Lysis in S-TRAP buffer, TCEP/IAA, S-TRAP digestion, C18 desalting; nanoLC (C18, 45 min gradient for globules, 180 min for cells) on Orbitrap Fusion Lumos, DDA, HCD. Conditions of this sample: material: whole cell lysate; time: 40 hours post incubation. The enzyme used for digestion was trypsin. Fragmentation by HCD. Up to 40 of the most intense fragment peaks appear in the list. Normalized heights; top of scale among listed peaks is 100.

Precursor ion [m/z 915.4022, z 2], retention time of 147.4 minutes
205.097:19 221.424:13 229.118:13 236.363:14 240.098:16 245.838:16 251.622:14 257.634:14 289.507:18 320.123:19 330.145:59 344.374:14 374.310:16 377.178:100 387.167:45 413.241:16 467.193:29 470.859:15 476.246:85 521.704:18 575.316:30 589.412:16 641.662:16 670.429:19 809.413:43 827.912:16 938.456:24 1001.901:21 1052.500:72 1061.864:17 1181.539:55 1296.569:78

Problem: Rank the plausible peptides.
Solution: [Gln->pyro-Glu]-QAFGFDENESFVVSDR - 99%

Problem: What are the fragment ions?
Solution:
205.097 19 internal-FG
221.424 13 n/a
229.118 13 n/a
236.363 14 n/a
240.098 16 n/a
245.838 16 n/a
251.622 14 n/a
257.634 14 n/a
289.507 18 n/a
320.123 19 internal-GFD
330.145 59 b3
344.374 14 n/a
374.310 16 n/a
377.178 100 y3
387.167 45 b4
413.241 16 n/a
467.193 29 internal-FGFD
470.859 15 n/a
476.246 85 y4
521.704 18 n/a
575.316 30 y5
589.412 16 n/a
641.662 16 n/a
670.429 19 n/a
809.413 43 y7
827.912 16 n/a
938.456 24 y8
1001.901 21 n/a
1052.500 72 y9
1061.864 17 n/a
1181.539 55 y10
1296.569 78 y11

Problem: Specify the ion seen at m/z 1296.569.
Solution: The peak at m/z 1296.569 is y11: the last 11 residues (DENESFVVSDR), charge 1+.

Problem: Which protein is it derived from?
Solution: Transketolase (tkt, Q8KBB9), residues 296 to 311.